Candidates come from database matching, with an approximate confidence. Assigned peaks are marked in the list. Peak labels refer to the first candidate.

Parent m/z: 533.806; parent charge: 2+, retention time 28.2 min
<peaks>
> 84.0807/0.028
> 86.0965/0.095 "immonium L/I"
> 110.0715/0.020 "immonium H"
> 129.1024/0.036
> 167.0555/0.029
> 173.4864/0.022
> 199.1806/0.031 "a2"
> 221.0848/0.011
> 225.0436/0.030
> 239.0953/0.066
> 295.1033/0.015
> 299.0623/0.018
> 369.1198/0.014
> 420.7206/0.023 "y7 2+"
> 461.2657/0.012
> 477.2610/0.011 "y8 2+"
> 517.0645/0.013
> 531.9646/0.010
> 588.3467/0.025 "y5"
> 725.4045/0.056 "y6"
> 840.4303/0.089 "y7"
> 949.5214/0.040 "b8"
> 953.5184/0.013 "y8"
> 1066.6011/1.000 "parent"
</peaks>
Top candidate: IIDHNRTVV (confidence 0.99)
Mods: none
Theoretical neutral mass: 1065.5931 Da
Intensity explained: 82%
Cleavages seen: 5 of 8
Protein match: KICSTOR complex protein ITFG2 (ITFG2, Q969R8)
Location: 334-342
Species: Homo sapiens
Order not shown by the fragments: N5-V8

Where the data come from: Sample organism: Homo sapiens. Experimental condition: run type: fraction series; strain: SK-N-MC expressing HLA-A*02:01; material: cells; health: Ewing sarcoma; treatment: untreated; extract: HLA class I peptides (bb7.2 immunoprecipitation); fraction: 2. Undigested sample; no protease applied. Spectra were acquired on Orbitrap Fusion.